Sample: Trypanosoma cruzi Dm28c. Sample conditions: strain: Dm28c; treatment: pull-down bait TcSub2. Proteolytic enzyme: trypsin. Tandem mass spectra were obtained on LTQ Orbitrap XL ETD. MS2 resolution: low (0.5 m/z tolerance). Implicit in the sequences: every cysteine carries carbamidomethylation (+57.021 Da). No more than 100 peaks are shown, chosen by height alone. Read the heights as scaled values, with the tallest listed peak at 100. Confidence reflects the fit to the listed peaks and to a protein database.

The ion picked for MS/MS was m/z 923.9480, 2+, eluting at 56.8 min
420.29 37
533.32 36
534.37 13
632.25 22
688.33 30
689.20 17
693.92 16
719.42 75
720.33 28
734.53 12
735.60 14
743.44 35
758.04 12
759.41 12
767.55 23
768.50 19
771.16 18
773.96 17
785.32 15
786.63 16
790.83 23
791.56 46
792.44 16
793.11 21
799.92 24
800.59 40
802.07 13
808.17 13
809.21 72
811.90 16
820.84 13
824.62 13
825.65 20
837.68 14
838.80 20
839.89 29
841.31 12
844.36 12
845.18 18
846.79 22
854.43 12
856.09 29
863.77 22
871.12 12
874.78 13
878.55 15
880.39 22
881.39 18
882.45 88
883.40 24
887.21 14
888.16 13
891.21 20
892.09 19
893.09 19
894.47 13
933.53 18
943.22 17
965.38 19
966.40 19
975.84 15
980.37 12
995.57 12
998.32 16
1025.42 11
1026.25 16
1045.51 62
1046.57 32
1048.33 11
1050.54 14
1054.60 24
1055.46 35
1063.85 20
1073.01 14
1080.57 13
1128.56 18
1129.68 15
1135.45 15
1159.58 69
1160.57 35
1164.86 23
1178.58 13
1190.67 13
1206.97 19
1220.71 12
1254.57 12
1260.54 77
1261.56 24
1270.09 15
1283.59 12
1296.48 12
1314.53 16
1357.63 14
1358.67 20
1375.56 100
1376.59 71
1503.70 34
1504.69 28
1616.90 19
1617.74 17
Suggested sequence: MVLQDTNYYSVLGTDK
How sure: 99%
Next best: -
Formula: C81H127N19O28S
Precursor mass error: -0.2 ppm
Explained intensity: 47%
Protein: Retrotransposon hot spot (RHS) protein (TCDM_02054, V5BNA2)
Taxon: Trypanosoma cruzi
Observed mass: 1845.881 Da
Marked peaks: 420.29 (y4), 533.32 (y5), 534.37 (y5+i), 632.25 (y6), 688.33 (b6), 689.20 (b6+i), 719.42 (y7), 720.33 (y7+i), 785.32 (b7-NH3), 809.21 (y14^2), 882.45 (y8), 883.40 (y8+i), 965.38 (b8), 1045.51 (y9), 1046.57 (y9+i), 1128.56 (b9), 1129.68 (b9+i), 1159.58 (y10), 1160.57 (y10+i), 1260.54 (y11), 1261.56 (y11+i), 1314.53 (b11), 1357.63 (y12-H2O), 1375.56 (y12), 1376.59 (y12+i), 1503.70 (y13), 1504.69 (y13+i), 1616.90 (y14), 1617.74 (y14+i)